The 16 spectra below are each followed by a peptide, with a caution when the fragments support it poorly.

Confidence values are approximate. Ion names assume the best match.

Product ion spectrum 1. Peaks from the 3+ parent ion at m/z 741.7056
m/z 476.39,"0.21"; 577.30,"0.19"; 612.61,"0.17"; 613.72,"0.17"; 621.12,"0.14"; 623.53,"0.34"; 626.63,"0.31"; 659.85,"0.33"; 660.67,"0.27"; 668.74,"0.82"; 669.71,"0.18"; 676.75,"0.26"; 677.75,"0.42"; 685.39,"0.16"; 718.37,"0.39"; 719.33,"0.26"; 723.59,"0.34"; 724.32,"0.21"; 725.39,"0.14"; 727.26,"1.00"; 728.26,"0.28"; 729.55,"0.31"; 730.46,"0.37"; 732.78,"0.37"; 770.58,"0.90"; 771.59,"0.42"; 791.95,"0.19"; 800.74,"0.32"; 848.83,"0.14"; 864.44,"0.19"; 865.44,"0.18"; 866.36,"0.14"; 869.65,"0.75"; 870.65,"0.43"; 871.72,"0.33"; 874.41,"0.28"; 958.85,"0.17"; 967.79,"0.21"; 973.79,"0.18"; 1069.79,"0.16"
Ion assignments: 476.39: y3, 623.53: y4, 770.58: y5, 869.65: y6, 1069.79: y8, 676.75: y11++, 621.12: b12++, 677.75: b13++, 727.26: b14++, 800.74: b15++, 874.41: b16++, 771.59: y5 iso1, 870.65: y6 iso1
Ranked matches:
1) KANELNSNPNASLVFFWDR picked at isotope +1 [toss-up, 60%]
2) KANELNSNPN[Deamidated]ASLVFFWDR [long shot, 20%]
Neutral mass: 2222.095 Da (M+1 peak)

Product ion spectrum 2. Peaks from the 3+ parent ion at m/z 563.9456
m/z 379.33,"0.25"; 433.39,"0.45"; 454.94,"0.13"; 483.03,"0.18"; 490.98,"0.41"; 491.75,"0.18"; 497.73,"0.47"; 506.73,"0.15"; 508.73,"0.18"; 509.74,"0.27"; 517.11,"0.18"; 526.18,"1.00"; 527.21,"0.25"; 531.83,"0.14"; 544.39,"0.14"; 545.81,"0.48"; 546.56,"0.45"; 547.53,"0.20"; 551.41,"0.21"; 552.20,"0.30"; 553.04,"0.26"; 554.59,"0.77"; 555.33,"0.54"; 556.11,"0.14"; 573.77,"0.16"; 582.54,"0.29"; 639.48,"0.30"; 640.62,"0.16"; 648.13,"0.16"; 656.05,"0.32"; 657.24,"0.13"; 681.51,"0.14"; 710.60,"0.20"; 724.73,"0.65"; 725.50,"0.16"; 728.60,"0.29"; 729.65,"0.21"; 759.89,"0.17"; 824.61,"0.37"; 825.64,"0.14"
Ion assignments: 379.33: y3, 639.48: y5, 710.60: y6, 824.61: y7, 433.39: b8++, 656.05: b12++, 526.18: y4 or b10++, 640.62: y5 iso1, 825.64: y7 iso1
Ranked matches:
1) GNHEAQDINALFGFR picked at isotope +1 [very likely, 95%]
Share of listed intensity explained: 28% | Bond coverage: 4 of 14 | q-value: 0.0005 | Neutral mass: 1688.815 Da (M+1 peak) | Order not fixed by the main ion series: G1-I8, L11-F12, G13-R15

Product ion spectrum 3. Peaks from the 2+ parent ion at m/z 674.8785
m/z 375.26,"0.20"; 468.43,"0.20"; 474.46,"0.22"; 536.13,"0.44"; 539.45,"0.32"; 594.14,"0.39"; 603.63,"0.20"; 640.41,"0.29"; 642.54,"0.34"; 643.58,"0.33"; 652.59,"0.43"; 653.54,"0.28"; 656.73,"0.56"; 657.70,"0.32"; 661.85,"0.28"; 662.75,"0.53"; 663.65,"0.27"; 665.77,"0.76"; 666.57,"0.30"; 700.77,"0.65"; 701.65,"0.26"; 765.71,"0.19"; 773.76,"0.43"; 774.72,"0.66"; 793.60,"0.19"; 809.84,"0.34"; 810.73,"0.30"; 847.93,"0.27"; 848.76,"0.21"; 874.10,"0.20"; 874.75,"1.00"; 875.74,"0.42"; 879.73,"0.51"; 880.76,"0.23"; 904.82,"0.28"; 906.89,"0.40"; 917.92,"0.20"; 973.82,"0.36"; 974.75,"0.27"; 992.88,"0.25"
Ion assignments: none
Ranked matches: unknown
Neutral mass: 1347.742 Da

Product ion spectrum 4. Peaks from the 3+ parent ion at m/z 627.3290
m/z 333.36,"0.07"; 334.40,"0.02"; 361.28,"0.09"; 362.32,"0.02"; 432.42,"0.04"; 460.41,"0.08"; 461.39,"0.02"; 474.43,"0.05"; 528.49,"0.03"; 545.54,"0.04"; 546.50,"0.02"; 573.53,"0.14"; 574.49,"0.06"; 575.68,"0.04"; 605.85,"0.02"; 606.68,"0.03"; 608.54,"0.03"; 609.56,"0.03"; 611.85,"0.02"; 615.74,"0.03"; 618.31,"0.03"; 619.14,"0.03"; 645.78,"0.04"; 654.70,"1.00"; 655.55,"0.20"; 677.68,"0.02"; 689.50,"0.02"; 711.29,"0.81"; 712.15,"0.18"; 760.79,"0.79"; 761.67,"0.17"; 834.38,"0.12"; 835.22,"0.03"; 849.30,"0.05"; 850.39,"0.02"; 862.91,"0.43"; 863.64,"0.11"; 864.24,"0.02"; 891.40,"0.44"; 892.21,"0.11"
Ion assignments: 608.54: y5, 605.85: y10++, 654.70: y11++, 711.29: y12++, 760.79: y13++, 834.38: y14++, 862.91: y15++, 891.40: y16++, 361.28: b4, 460.41: b5, 573.53: b6, 362.32: b4 iso1, 461.39: b5 iso1, 574.49: b6 iso1
Ranked matches:
1) VGGFVLPGPEEW[Trp->Kynurenin]PNLHK [likely, 80%]
Neutral mass: 1878.965 Da

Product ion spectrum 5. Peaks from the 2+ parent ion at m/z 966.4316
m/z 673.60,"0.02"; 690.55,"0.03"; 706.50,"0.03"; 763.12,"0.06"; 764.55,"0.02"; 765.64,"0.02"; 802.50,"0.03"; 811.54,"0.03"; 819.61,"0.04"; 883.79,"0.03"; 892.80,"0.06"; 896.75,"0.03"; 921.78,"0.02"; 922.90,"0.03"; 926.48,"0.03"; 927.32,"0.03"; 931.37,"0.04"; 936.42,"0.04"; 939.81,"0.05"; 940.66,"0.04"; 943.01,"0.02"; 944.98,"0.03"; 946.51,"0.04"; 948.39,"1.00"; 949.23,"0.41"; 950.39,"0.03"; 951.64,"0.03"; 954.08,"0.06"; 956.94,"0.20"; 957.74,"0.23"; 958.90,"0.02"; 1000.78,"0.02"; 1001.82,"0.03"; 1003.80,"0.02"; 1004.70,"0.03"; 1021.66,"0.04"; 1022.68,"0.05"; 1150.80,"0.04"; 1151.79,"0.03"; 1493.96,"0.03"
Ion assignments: 764.55: b6-NH3, 1150.80: b9-NH3, 1151.79: b9-NH3 iso1
Ranked matches:
1) QYDLNFKEENNDGSEK picked at isotope +2 [likely, 80%]
Neutral mass: 1930.849 Da (M+2 peak)

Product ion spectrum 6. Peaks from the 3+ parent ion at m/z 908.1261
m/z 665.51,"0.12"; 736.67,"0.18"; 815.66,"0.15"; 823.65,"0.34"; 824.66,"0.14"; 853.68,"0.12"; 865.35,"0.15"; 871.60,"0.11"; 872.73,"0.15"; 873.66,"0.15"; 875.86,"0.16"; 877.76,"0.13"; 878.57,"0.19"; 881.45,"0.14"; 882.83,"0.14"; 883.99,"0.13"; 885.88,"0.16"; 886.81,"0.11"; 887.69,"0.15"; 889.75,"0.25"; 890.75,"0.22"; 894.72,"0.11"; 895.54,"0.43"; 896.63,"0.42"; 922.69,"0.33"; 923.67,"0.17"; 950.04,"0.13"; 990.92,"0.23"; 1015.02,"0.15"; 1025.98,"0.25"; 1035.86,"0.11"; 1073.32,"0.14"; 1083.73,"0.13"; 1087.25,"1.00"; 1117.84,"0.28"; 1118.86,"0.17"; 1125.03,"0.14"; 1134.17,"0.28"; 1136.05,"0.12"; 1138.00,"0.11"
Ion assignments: 665.51: y5, 736.67: y6, 823.65: y7, 922.69: y8, 1035.86: y9, 1025.98: y19++, 1136.05: b23++, 894.72: b10-H2O, 895.54: b10-NH3, 824.66: y7 iso1, 923.67: y8 iso1
Ranked matches:
1) VDANLSAAGLPQTNFDAIVSADVFER picked at isotope +2 [toss-up, 50%]
2) VDANLSAAGLPQTN[Deamidated]FDAIVSADVFER picked at isotope +1 [long shot, 20%]
Neutral mass: 2721.356 Da (M+2 peak)

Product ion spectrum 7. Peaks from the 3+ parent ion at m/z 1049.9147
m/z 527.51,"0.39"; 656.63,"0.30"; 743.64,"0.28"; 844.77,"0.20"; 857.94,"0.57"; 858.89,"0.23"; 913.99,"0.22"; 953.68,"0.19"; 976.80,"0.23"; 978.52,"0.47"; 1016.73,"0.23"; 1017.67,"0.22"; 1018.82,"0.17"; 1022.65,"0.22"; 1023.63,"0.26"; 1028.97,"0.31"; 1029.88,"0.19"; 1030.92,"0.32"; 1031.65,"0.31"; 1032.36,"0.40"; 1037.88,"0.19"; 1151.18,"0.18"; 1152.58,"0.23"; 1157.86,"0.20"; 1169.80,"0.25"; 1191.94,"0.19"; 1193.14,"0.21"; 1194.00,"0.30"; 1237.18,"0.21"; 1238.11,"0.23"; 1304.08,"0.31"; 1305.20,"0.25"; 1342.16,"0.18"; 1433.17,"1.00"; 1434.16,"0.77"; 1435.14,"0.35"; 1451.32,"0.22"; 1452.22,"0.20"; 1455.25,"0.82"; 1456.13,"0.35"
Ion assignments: 527.51: y5, 656.63: y6, 743.64: y7, 844.77: y8, 1191.94: y11, 857.94: y17++, 1304.08: b13, 1433.17: b14, 978.52: b20++, 1305.20: b13 iso1, 1434.16: b14 iso1
Ranked matches:
1) QVILGPLGILEGLEPGGIVVDMTTSEPALAR picked at isotope +2 [very likely, 90%]
Share of listed intensity explained: 38% | Bond coverage: 7 of 30 | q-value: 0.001 | Neutral mass: 3146.722 Da (M+2 peak) | Order not fixed by the main ion series: Q1-L13, P15-V20, D21-T23, P27-R31

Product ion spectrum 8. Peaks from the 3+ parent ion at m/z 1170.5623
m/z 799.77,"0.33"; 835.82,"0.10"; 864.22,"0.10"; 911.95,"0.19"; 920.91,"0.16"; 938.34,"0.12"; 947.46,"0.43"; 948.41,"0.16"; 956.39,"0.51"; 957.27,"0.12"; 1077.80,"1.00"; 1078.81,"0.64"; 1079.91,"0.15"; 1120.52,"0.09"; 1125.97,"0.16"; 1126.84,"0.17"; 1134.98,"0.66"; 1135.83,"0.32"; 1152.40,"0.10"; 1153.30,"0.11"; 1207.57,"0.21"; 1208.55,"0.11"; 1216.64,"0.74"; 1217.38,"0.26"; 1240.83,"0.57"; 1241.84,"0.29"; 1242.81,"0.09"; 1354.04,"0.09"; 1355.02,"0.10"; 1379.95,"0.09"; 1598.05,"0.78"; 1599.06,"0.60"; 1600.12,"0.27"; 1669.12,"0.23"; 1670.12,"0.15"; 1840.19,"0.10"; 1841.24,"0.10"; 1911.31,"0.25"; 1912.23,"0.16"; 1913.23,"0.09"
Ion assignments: 1077.80: y8, 1240.83: y9, 1354.04: y10, 1598.05: y12, 799.77: y12++, 1669.12: y13, 1379.95: b13, 1134.98: b22++, 1216.64: b23++, 956.39: y15-H2O++ or b19++, 1241.84: y9 iso1, 1599.06: y12 iso1, 1670.12: y13 iso1
Ranked matches:
1) DTGWN[Deamidated]TPIHVDAASGGFIAPFLYPDLEWDFR picked at isotope +1 [toss-up, 55%]
Neutral mass: 3508.665 Da (M+1 peak)

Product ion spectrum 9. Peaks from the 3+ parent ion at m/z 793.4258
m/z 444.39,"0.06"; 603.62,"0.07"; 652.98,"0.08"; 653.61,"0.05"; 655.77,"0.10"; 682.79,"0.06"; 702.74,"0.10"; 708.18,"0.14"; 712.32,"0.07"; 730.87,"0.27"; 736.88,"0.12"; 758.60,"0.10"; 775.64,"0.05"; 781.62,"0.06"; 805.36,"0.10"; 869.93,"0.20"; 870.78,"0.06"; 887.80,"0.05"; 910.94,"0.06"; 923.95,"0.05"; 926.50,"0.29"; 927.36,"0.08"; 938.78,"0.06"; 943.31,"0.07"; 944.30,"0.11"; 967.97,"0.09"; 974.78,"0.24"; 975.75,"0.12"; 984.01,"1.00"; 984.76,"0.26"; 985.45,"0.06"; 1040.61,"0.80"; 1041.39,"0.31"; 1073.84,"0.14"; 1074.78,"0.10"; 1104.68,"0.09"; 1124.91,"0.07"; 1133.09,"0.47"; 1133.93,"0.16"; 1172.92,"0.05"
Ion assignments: 758.60: y7, 887.80: y8, 974.78: y9, 1073.84: y10, 1172.92: y11, 655.77: y12++, 712.32: y13++, 805.36: y14++, 869.93: y15++, 736.88: y19+++, 1133.09: y20++, 603.62: b10++, 652.98: b11++, 702.74: b12++, 967.97: b17++, 938.78: b8-NH3, 975.75: y9 iso1, 1074.78: y10 iso1
Ranked matches:
1) IGQIDLEWIHVVSEGWASPLK picked at isotope +1 [very likely, 95%]
2) IGQ[Deamidated]IDLEWIHVVSEGWASPLK [long shot, 5%]
Share of listed intensity explained: 36% | Bond coverage: 12 of 20 | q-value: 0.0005 | Neutral mass: 2377.256 Da (M+1 peak) | Order not fixed by the main ion series: Q3-L6, G15-A17, S18-K21

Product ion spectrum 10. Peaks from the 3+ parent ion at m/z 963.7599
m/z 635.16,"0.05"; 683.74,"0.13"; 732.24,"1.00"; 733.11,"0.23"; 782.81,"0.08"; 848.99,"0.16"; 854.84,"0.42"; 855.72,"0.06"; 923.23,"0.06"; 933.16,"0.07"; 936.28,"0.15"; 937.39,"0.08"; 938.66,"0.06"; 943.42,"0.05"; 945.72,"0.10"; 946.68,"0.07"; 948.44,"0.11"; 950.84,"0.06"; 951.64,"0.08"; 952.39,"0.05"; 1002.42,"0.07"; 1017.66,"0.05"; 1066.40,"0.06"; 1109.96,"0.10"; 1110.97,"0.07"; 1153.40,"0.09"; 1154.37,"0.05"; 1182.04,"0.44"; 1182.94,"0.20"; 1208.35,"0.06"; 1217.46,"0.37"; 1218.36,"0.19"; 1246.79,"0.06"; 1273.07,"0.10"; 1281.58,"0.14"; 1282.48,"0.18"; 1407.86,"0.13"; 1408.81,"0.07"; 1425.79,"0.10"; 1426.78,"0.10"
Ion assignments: 683.74: y12++, 732.24: y13++, 782.81: y14++, 936.28: y17++, 1066.40: y19++, 1109.96: y20++, 1153.40: y21++, 1182.04: y22++, 1217.46: y23++, 1281.58: y24++, 1425.79: b13, 854.84: y16++ or y24+++, 1426.78: b13 iso1
Ranked matches:
1) YYQAGSSEMYGSTPPPQ[Deamidated]DEATAFHPR picked at isotope +1 [very likely, 90%]
Share of listed intensity explained: 56% | Bond coverage: 10 of 25 | Neutral mass: 2888.258 Da (M+1 peak) | Order not fixed by the main ion series: E8-M9, Y10-S12, P15-R26

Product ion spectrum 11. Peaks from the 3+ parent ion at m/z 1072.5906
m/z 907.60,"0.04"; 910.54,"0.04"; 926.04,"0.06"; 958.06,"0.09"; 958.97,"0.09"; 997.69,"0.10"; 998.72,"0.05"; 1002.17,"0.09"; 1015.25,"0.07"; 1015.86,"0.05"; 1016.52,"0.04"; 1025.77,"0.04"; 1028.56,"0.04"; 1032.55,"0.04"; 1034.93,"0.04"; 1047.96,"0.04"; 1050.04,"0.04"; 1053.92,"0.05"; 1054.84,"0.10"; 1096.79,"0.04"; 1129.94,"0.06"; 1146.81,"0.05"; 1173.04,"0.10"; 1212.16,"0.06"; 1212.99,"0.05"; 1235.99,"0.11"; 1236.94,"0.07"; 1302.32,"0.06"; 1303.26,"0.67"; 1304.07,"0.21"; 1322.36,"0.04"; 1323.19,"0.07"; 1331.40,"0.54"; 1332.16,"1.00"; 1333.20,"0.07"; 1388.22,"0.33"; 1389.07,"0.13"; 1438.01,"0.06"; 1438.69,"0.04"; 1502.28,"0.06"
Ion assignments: none
Ranked matches: unidentified
Neutral mass: 3214.750 Da

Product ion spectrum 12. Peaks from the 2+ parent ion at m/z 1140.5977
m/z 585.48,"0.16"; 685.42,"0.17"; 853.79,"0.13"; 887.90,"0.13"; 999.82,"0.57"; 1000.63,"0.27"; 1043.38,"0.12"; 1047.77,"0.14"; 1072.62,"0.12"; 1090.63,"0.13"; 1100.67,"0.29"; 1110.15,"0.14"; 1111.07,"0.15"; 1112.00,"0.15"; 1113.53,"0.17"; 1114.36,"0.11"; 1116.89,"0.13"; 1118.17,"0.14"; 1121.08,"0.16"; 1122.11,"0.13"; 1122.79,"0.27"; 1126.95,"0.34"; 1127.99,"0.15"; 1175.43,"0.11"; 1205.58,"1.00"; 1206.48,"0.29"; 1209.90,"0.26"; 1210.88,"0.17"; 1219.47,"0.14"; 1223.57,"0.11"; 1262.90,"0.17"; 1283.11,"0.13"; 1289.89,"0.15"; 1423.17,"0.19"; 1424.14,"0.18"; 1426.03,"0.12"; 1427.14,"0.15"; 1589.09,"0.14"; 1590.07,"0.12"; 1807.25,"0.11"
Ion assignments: 685.42: y6, 1209.90: y12, 1426.03: y14, 1589.09: y15, 853.79: b7, 1126.95: b10, 1223.57: b11, 1262.90: b12-H2O, 1127.99: b10 iso1, 1210.88: y12 iso1, 1590.07: y15 iso1
Ranked matches:
1) AYLQTLYSEGPGNAKPDNVLK picked at isotope +2 [toss-up, 50%]
Neutral mass: 2279.181 Da (M+2 peak)

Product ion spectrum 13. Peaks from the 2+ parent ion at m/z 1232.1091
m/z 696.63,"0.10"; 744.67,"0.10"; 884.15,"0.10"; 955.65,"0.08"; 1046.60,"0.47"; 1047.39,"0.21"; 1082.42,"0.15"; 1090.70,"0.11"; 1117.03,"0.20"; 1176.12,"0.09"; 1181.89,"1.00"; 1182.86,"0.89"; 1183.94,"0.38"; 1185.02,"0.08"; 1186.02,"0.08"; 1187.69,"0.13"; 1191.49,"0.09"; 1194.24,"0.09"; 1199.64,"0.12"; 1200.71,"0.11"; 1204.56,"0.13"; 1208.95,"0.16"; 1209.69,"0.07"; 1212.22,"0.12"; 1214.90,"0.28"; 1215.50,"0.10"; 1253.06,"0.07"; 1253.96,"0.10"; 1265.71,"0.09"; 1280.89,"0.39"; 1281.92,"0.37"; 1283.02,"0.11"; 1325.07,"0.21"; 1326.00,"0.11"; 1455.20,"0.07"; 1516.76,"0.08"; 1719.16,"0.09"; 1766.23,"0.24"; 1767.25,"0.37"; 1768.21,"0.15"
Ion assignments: 744.67: y6, 1181.89: y11, 1253.06: y12, 1766.23: y17, 696.63: b7, 1209.69: b12, 1280.89: b13, 1182.86: y11 iso1, 1281.92: b13 iso1
Ranked matches:
1) EVAAPEVPSEEAAPPAATPELEEK picked at isotope +2 [long shot, 25%]
Neutral mass: 2462.204 Da (M+2 peak)

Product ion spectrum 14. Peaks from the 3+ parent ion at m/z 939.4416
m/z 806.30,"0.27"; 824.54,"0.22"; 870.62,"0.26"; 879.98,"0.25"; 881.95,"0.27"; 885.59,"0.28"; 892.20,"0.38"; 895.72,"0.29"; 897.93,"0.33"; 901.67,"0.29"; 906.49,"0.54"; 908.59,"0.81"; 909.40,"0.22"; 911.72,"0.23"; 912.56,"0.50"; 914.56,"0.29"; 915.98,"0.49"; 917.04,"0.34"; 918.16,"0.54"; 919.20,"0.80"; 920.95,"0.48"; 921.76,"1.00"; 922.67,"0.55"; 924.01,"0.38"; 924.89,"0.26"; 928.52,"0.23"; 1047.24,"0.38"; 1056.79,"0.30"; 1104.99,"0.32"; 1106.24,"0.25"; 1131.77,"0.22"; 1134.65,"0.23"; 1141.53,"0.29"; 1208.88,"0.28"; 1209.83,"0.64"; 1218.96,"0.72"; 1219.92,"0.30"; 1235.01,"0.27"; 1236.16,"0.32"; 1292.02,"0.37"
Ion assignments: 1047.24: y19++, 1104.99: y20++, 1208.88: y22++, 806.30: y22+++, 1056.79: b21++, 1106.24: b22++, 1235.01: b24++, 1292.02: b25++
Ranked matches:
1) AATGVHADAYESSEAHPQTSTVEEISK picked at isotope +1 [likely, 80%]
Neutral mass: 2815.303 Da (M+1 peak)

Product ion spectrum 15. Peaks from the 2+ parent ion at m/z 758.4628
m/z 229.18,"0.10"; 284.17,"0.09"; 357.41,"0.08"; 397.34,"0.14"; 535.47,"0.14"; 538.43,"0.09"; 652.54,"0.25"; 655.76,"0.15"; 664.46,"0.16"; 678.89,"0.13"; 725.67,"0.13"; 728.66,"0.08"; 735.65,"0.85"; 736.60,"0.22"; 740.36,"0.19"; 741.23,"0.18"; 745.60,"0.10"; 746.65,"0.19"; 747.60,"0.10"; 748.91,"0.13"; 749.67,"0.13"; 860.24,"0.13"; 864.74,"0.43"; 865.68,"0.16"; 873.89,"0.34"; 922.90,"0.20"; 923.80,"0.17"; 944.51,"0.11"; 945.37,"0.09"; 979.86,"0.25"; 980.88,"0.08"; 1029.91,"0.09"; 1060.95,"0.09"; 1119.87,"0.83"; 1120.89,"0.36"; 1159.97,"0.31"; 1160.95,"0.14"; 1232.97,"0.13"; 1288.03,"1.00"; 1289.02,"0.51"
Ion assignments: 229.18: y2, 357.41: y3, 864.74: y8, 1119.87: y11, 1232.97: y12, 284.17: b3, 397.34: b4, 652.54: b7, 1060.95: b11, 1159.97: b12, 1288.03: b13, 746.65: y7-NH3, 735.65: b8-H2O, 725.67: a8, 749.67: p-H2O++, 736.60: b8-H2O iso1, 747.60: y7-NH3 iso1, 865.68: y8 iso1, 1120.89: y11 iso1, 1160.95: b12 iso1, 1289.02: b13 iso1
Ranked matches:
1) GLILPSATPPLVQPL [likely, 75%]
Neutral mass: 1514.911 Da

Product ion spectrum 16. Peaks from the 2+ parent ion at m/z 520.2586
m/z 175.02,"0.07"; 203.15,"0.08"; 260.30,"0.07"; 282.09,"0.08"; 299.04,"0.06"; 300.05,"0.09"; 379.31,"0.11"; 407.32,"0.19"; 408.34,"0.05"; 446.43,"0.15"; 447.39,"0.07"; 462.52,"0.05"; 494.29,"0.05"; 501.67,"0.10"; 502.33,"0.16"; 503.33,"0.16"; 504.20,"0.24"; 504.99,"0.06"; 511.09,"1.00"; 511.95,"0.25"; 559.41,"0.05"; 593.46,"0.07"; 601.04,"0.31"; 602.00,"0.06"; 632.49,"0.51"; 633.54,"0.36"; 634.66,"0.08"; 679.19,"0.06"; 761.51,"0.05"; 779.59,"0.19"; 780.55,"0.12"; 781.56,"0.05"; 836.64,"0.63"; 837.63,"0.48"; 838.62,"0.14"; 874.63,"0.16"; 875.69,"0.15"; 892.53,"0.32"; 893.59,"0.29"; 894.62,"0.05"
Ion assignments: 446.43: y3, 632.49: y4, 779.59: y5, 836.64: y6, 462.52: y7++, 203.15: b2, 407.32: b4, 593.46: b5, 892.53: b7, 874.63: b7-H2O, 379.31: a4, 511.09: p-H2O++, 408.34: b4 iso1, 780.55: y5 iso1
Ranked matches:
1) DSGFWWLK picked at isotope +1 [near certain, 99%]
Share of listed intensity explained: 50% | Bond coverage: 6 of 7 | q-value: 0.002 | Neutral mass: 1038.503 Da (M+1 peak) | Order not fixed by the main ion series: W6-L7

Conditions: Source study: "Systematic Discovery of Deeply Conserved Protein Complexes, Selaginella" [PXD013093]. Material from Selaginella moellendorffii was analysed. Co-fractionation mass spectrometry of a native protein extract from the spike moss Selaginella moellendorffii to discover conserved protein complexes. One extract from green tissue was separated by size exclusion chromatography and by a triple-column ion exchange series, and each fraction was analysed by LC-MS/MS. Digestion of the proteins employed trypsin. Run on Orbitrap Fusion Lumos. The fragment scans are low resolution (about ±0.5 m/z).